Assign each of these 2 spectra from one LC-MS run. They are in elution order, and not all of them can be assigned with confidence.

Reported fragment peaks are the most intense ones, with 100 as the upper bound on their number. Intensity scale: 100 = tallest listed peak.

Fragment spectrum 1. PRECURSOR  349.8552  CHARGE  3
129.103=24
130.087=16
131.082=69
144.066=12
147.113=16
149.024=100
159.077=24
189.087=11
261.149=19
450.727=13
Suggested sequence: unidentified
Neutral mass: 1046.544 Da

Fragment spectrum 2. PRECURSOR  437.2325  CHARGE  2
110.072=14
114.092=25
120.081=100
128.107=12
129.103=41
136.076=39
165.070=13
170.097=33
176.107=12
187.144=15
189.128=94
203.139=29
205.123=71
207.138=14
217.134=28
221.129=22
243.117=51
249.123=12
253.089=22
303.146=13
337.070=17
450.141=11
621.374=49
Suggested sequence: unknown
Neutral mass: 872.450 Da

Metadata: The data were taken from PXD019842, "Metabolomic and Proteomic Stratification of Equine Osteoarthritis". Source species: Equus caballus. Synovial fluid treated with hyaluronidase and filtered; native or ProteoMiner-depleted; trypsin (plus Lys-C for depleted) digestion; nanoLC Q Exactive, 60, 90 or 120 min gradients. The sample: material: synovial fluid; extract: ProteoMiner depleted. The proteins were cleaved with trypsin. The instrument was Q Exactive.